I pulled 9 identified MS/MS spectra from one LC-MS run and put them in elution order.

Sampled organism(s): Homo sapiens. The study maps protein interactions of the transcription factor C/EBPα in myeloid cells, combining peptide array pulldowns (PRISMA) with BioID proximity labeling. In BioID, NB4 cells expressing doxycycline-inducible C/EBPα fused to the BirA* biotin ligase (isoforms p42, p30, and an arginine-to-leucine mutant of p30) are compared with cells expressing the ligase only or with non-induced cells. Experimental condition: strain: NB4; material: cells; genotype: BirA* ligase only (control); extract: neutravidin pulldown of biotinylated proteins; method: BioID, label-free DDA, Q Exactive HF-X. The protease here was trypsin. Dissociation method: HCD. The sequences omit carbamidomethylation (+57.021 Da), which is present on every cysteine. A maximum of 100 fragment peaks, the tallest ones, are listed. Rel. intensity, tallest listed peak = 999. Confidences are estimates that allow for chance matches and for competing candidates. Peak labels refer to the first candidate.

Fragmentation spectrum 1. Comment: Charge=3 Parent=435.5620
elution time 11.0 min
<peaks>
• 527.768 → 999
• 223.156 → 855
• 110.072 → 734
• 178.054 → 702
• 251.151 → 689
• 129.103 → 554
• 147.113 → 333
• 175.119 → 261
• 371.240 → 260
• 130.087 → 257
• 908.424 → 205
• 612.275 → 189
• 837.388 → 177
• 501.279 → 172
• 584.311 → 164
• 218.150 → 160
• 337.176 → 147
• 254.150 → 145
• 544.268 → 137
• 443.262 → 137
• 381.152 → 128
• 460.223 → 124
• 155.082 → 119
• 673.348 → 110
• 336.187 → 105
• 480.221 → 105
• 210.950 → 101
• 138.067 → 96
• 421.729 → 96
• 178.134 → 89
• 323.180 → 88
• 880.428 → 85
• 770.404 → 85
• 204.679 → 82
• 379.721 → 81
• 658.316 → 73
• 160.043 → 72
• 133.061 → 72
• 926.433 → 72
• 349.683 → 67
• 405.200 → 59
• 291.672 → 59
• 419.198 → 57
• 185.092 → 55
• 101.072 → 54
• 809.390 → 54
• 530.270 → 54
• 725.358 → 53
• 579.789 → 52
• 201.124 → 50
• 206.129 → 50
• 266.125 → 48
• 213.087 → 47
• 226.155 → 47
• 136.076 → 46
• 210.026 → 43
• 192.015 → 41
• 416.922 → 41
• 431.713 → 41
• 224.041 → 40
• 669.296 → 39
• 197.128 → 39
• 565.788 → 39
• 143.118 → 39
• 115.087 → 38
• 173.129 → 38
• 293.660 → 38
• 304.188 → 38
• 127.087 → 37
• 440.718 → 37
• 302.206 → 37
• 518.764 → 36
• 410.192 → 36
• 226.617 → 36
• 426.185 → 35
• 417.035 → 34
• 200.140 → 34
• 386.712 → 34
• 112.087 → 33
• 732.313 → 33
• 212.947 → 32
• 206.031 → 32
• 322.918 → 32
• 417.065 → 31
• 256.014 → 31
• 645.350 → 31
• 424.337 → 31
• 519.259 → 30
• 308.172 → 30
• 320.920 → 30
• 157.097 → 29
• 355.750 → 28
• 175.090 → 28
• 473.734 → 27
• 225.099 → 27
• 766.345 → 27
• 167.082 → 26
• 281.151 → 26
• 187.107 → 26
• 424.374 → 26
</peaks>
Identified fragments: 147.113 y1+ +K | 218.150 y2+ +A | 443.262 y5+ +GPA | 421.729 y8++ +RQD | 527.768 y10++ +PD | 584.311 y11++ +L | 251.151 b2+ +HL | 431.713 b7++ | 460.223 b8++ +G | 544.268 b10++ +PA | 579.789 b11++ +A | 129.103 y1-H2O+ | 130.087 y1-NH3+ | 200.140 y2-H2O+ | 201.124 y2-NH3+ | 518.764 y10-H2O++ | 519.259 y10-NH3++ | 223.156 a2+ | 127.087 int GP-CO | 155.082 int GP | 185.092 int PD-CO | 213.087 int PD | 612.275 int PDRQD | 669.296 int PDRQDG | 101.072 Imm-Q | 110.072 Imm-H | 112.087 Imm-R-NH3
Leading candidate: HLPDRQDGPAAK (prob. 0.99)
PTMs: none; Precursor mass error: +0.7 ppm; Observed mass: 1303.664 Da

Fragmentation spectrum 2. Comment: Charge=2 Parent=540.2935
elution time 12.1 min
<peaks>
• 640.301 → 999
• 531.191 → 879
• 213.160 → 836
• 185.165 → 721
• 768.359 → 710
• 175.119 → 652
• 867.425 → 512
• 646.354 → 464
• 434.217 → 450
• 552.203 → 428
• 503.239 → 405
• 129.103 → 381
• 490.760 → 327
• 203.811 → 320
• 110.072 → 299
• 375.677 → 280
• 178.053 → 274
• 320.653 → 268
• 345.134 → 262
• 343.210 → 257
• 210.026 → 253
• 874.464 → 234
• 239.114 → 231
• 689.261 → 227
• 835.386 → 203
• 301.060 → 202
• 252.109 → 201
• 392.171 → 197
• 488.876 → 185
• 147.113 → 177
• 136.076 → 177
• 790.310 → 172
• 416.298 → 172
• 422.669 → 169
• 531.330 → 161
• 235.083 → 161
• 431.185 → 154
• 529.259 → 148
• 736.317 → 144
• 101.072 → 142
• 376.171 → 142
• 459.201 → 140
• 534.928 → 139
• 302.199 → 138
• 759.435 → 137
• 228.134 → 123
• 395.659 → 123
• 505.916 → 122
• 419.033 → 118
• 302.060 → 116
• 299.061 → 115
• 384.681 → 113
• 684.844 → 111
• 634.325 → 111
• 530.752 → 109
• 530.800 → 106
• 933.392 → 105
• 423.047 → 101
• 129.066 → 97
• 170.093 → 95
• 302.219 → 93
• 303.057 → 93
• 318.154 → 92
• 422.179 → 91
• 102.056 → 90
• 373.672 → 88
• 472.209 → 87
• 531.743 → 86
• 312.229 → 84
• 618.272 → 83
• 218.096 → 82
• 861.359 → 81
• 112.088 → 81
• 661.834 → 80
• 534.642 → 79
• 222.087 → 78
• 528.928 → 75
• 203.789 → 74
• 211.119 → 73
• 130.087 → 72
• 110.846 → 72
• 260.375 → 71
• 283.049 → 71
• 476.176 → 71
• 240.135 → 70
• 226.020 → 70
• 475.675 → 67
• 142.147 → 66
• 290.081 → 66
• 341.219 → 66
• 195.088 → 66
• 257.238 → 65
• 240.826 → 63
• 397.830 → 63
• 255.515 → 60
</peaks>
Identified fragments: 175.119 y1+ +R | 343.210 y3+ +PA | 503.239 y4+ +C | 640.301 y5+ +H | 320.653 y5++ | 768.359 y6+ +Q | 384.681 y6++ | 867.425 y7+ +V | 434.217 y7++ | 490.760 y8++ +L | 213.160 b2+ +VL | 312.229 b3+ +V | 376.171 y6-NH3++ | 185.165 a2+ | 341.219 int LVQ | 101.072 Imm-Q | 110.072 Imm-H | 112.088 Imm-R-NH3
Leading candidate: VLVQHCPAR (prob. 0.99)
PTMs: only the fixed ones; Precursor mass error: +1.7 ppm; Observed mass: 1078.572 Da

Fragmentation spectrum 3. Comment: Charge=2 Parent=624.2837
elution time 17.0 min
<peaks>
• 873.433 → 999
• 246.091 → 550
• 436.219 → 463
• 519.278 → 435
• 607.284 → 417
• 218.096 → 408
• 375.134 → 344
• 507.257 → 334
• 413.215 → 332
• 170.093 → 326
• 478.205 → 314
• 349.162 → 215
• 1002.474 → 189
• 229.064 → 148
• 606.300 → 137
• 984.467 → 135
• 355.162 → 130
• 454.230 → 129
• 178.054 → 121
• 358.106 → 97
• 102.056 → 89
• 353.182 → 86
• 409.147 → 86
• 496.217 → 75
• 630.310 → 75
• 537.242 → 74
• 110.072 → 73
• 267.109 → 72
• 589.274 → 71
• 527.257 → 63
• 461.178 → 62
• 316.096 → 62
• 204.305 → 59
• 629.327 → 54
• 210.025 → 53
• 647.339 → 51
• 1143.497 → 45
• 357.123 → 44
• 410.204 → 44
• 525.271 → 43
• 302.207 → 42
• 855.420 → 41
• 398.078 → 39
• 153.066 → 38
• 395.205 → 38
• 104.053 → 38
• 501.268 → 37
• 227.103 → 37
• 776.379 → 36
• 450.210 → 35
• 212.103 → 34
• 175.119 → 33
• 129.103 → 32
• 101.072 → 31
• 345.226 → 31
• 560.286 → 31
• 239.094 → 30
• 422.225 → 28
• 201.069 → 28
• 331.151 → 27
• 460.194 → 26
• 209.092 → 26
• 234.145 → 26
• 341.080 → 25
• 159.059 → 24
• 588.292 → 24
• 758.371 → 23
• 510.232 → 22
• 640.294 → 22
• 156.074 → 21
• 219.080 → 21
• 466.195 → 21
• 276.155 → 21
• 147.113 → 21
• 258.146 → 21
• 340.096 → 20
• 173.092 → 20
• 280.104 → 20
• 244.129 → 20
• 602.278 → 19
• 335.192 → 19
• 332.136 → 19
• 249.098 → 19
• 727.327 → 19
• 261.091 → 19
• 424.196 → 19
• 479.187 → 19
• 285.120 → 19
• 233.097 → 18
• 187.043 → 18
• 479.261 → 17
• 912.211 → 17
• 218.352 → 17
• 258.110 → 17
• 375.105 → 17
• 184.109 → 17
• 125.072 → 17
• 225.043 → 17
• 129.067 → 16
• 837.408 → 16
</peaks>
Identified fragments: 147.113 y1+ +K | 234.145 y2+ +S | 335.192 y3+ +T | 422.225 y4+ +S | 519.278 y5+ +P | 647.339 y6+ +Q | 776.379 y7+ +E | 873.433 y8+ +P | 1002.474 y9+ +E | 246.091 b2+ +NM | 375.134 b3+ +E | 129.103 y1-H2O+ | 501.268 y5-H2O+ | 629.327 y6-H2O+ | 630.310 y6-NH3+ | 758.371 y7-H2O+ | 855.420 y8-H2O+ | 984.467 y9-H2O+ | 229.064 b2-NH3+ | 357.123 b3-H2O+ | 358.106 b3-NH3+ | 218.096 a2+ | 209.092 int EP-H2O | 227.103 int EP | 233.097 int ME-CO | 258.110 int EQ | 261.091 int ME | 355.162 int PEQ | 640.294 int PEQPST | 101.072 Imm-Q | 102.056 Imm-E | 104.053 Imm-M
Leading candidate: NMEPEQPSTSK (prob. 0.99)
PTMs: none; Precursor mass error: +2.3 ppm; Observed mass: 1246.553 Da

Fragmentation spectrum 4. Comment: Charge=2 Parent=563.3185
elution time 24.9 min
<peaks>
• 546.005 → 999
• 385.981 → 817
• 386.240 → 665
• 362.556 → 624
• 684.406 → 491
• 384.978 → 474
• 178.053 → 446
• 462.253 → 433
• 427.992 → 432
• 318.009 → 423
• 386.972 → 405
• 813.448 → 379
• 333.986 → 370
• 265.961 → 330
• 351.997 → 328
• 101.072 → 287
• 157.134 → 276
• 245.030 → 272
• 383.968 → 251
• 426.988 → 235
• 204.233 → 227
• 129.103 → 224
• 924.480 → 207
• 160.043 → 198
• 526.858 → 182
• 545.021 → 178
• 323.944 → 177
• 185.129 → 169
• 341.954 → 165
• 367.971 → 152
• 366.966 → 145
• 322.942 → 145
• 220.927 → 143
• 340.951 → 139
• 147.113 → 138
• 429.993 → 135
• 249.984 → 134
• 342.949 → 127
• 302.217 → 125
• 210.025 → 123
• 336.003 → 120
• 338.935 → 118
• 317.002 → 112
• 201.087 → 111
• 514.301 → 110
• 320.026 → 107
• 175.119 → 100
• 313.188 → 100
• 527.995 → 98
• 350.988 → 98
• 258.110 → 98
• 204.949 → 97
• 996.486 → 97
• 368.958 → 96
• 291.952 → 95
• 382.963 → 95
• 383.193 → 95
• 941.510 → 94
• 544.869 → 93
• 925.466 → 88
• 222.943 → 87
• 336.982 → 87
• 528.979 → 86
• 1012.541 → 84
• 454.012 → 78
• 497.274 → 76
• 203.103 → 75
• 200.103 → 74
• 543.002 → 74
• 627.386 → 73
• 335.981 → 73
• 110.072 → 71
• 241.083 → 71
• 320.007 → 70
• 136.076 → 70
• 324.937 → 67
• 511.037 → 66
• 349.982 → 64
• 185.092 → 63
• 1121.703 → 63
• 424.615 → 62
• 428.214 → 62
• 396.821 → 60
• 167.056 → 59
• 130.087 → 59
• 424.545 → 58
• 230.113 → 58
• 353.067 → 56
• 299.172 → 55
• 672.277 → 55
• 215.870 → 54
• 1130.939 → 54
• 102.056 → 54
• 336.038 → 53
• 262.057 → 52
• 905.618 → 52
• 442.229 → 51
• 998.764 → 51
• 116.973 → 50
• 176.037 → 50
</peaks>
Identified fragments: 147.113 y1+ +K | 386.240 y4+ +PAA | 514.301 y5+ +Q | 627.386 y6+ +L | 684.406 y7+ +G | 813.448 y8+ +E | 941.510 y9+ +Q | 1012.541 y10+ +A | 185.129 b2+ +LA | 313.188 b3+ +Q | 442.229 b4+ +E | 129.103 y1-H2O+ | 130.087 y1-NH3+ | 497.274 y5-NH3+ | 924.480 y9-NH3+ | 462.253 y9-H2O++ | 157.134 a2+ | 299.172 int GLQ | 428.214 int QEGL | 101.072 Imm-Q | 102.056 Imm-E
Leading candidate: LAQEGLQPAAK (prob. 0.99)
PTMs: none; Precursor mass error: +3.1 ppm; Observed mass: 1124.622 Da

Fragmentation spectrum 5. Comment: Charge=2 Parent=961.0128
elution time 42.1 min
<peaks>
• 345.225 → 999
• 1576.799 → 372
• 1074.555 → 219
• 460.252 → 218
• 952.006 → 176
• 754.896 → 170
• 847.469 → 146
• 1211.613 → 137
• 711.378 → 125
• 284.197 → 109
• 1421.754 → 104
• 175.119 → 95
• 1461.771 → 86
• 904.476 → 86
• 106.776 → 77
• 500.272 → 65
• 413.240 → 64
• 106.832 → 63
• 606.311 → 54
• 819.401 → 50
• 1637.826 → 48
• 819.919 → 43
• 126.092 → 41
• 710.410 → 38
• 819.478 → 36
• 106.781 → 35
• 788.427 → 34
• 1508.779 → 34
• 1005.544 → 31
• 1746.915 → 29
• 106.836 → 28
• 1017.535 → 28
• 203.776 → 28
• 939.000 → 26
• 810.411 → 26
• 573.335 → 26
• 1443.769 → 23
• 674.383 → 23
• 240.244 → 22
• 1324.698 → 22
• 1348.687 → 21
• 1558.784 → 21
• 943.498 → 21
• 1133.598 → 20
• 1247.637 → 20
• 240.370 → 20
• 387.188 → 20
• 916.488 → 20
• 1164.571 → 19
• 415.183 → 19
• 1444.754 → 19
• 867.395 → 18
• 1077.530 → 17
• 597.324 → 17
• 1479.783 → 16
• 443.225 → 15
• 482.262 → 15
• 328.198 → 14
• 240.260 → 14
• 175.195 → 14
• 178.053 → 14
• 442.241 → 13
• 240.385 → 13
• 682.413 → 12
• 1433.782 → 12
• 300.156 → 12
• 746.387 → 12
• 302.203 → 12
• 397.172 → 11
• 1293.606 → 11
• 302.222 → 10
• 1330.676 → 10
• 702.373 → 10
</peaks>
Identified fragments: 175.119 y1+ +R | 345.225 y3+ +GI | 460.252 y4+ +D | 573.335 y5+ +I | 674.383 y6+ +T | 1133.598 y11+ | 1247.637 b12+ | 1348.687 b13+ +T | 1461.771 b14+ +I | 1576.799 b15+ +D | 1746.915 b17+ +GI | 328.198 y3-NH3+ | 442.241 y4-H2O+ | 443.225 y4-NH3+ | 1330.676 b13-H2O+ | 1443.769 b14-H2O+ | 1444.754 b14-NH3+ | 1558.784 b15-H2O+ | 952.006 precursor-H2O++ | 387.188 int TIDG
Leading candidate: CVISTNISATSLTIDGIR (prob. 0.85); alternatively anything else (prob. 0.15)
PTMs: only the fixed ones; Precursor mass error: +6.5 ppm; Observed mass: 1920.011 Da

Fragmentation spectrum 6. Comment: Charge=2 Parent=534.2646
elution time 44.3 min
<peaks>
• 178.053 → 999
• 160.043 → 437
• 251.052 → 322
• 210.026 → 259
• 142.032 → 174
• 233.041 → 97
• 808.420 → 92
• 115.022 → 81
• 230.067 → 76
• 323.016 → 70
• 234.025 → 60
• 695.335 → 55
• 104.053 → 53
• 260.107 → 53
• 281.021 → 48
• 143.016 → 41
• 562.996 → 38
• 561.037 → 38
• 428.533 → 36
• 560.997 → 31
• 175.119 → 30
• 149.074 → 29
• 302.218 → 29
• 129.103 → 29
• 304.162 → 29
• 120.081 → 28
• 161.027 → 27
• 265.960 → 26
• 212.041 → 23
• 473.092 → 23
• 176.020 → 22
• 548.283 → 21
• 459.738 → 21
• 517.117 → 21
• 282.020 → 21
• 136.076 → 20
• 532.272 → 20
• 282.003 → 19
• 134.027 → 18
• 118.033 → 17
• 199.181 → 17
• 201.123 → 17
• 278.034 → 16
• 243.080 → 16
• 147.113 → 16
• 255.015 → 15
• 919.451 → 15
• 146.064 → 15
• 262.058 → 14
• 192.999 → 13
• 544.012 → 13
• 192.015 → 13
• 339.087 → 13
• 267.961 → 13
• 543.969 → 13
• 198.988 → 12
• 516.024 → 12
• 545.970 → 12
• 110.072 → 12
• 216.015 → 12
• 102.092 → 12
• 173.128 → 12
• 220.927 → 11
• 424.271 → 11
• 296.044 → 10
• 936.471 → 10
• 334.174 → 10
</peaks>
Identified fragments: 175.119 y1+ +R | 304.162 y2+ +E | 532.272 y4+ +VE | 695.335 y5+ +Y | 808.420 y6+ +L | 936.471 y7+ +Q | 260.107 b2+ +MQ | 919.451 y7-NH3+ | 459.738 y7-H2O++ | 243.080 b2-NH3+ | 104.053 Imm-M | 136.076 Imm-Y
Leading candidate: MQLYVEER (prob. 0.90)
PTMs: none; Precursor mass error: +2.7 ppm; Observed mass: 1066.515 Da

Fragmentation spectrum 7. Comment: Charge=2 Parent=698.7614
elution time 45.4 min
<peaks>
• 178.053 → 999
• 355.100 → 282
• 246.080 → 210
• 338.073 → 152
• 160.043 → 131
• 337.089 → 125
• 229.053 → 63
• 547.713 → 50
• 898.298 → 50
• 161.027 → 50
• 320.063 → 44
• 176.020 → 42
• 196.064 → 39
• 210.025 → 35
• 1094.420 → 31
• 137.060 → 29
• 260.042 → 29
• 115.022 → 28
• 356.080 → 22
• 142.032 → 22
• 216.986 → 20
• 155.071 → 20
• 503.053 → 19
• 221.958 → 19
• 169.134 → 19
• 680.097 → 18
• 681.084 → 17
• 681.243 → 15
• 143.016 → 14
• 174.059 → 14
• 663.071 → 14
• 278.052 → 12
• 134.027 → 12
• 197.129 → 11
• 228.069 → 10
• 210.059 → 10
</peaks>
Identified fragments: 681.243 y5+ | 898.298 y7+ +GC | 1094.420 y9+ +PV | 547.713 y9++ | 174.059 b1+ +[Acetyl]-M
Leading candidate: [Acetyl]-MEPVGCCGECR (prob. 0.90)
PTMs: acetylation on the N-terminus; Precursor mass error: +3.1 ppm; Observed mass: 1395.508 Da

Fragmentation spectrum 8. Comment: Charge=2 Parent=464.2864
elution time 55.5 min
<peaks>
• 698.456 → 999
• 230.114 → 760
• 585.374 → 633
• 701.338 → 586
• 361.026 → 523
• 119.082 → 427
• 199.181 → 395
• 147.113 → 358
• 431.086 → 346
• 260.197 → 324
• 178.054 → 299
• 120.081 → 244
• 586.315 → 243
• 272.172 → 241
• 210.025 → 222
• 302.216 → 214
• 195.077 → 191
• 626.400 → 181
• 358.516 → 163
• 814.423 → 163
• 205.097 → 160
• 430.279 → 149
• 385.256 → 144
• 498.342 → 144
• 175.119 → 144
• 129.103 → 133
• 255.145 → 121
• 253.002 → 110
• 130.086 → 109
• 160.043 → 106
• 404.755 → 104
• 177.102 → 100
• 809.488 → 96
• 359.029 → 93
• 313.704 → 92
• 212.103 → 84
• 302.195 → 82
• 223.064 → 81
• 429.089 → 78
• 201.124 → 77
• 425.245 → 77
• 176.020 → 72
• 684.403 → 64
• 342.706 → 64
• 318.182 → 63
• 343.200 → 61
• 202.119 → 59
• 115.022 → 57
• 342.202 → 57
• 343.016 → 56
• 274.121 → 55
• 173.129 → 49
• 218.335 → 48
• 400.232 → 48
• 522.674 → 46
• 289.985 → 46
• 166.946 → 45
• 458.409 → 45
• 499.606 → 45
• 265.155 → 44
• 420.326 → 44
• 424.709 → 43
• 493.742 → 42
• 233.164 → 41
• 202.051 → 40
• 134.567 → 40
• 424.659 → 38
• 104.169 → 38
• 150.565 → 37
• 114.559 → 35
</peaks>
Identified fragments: 175.119 y1+ +R | 272.172 y2+ +P | 385.256 y3+ +L | 498.342 y4+ +L | 585.374 y5+ +S | 698.456 y6+ +L | 230.114 b2+ +TQ | 343.200 b3+ +L | 255.145 y2-NH3+ | 809.488 y7-NH3+ | 404.755 y7-H2O++ | 212.103 b2-H2O+ | 202.119 a2+
Leading candidate: TQLSLLPR (prob. 0.99)
PTMs: none; Precursor mass error: +3.6 ppm; Observed mass: 926.558 Da
Apparently also in the isolation window: ILDWQPR/2 at m/z 464.26, with 342.202 b3+ | 400.232 y3+ | 701.338 y5+ | 814.423 y6+

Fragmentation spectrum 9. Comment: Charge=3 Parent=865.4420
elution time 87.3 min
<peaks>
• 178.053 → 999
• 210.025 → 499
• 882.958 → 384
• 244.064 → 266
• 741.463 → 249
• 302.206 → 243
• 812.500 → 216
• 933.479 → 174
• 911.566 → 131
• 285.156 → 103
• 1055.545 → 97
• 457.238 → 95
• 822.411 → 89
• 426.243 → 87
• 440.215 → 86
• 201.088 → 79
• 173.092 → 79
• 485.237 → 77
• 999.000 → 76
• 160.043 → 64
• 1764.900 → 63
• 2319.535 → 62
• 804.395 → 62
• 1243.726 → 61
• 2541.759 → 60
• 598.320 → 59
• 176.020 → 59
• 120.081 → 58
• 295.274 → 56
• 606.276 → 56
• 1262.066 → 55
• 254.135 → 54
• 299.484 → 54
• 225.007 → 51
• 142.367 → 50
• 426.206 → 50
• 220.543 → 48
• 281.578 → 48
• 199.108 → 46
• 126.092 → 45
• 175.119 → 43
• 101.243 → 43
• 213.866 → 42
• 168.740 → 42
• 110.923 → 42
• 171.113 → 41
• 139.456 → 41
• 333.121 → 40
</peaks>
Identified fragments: 175.119 y1+ +R | 741.463 y6+ | 812.500 y7+ +A | 911.566 y8+ +V | 1243.726 y11+ +ANF | 1764.900 y15+ | 882.958 y15++ | 933.479 y16++ +T | 999.000 y17++ +M | 1055.545 y18++ +L | 201.088 b2+ +AE | 485.237 b5+ +NGL | 598.320 b6+ +L | 173.092 a2+ | 457.238 a5+ | 285.156 int NGL | 120.081 Imm-F
Leading candidate: AENGLLMTPCYTANFVAPEVLKR (prob. 0.90)
PTMs: only the fixed ones; Precursor mass error: +0.3 ppm; Observed mass: 2593.304 Da